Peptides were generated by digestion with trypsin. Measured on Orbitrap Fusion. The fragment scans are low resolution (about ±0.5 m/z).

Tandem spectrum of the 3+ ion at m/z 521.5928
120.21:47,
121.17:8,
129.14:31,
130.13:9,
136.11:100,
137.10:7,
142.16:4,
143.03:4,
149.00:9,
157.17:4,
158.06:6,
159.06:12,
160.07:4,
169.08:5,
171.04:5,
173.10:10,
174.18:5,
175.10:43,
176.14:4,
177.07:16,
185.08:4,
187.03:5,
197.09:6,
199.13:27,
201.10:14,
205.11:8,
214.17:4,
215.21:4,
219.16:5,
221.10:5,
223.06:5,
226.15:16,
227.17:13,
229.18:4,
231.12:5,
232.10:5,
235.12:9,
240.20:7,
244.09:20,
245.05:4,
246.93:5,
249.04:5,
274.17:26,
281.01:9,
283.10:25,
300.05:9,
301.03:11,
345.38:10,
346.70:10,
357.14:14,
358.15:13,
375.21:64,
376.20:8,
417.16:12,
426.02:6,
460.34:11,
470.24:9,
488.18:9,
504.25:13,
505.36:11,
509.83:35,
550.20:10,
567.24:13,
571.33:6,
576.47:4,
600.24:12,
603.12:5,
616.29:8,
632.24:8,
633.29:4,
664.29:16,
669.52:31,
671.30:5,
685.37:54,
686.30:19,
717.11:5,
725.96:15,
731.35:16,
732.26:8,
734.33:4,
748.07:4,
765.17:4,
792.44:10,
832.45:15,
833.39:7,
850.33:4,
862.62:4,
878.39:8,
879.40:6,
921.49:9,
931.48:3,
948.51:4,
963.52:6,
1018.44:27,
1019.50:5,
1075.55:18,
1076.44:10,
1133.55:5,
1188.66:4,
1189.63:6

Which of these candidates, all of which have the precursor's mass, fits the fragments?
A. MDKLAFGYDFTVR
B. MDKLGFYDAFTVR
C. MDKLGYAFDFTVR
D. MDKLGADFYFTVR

Candidate D, MDKLGADFYFTVR. In terms of matched b and y ions, the counts are 9 for A, 12 for B, 11 for C and 17 for D.

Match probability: 99%
Assigned peaks: 136.11 (Y immonium); 375.21 (y3 or b3); 685.37 (y5); 120.21 (F immonium); 175.10 (y1); 509.83 (y8^2); 1018.44 (y8); 274.17 (y2); 686.30 (y5 isotope); 1075.55 (y9); 731.35 (b7); 832.45 (y6); 504.25 (y4-H2O); 417.16 (y6^2); 1076.44 (y9 isotope); 488.18 (b4); 470.24 (b4-H2O); 616.29 (b6); 878.39 (b8); 732.26 (b7 isotope); 833.39 (y6 isotope); 158.06 (y1-NH3); 1019.50 (y8 isotope); 219.16 (a2); 157.17 (y1-H2O)